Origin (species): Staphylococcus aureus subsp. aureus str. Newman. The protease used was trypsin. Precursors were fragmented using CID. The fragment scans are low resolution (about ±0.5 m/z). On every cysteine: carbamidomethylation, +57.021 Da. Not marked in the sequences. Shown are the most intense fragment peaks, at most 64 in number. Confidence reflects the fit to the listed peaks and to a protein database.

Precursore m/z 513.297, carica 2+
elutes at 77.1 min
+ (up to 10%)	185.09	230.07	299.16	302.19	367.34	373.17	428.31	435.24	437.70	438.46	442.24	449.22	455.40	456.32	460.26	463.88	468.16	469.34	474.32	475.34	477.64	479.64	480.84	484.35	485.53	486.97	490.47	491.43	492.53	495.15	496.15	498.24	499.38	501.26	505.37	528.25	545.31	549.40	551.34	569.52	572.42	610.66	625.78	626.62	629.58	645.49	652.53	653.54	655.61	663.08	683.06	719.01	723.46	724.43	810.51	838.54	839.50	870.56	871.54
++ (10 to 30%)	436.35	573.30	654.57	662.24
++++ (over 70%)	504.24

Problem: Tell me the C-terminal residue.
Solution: K, lysine.

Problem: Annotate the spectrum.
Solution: 436.35 y4 | 549.40 y5 +I | 460.26 b4-NH3 | 573.30 b5-NH3 | 504.24 precursor-H2O 2+

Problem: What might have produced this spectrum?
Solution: QSFNIPALK(+8.01) (99%)

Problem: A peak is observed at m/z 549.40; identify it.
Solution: The m/z 549.40 peak is y5, meaning the last 5 residues (IPALK), charge 1+.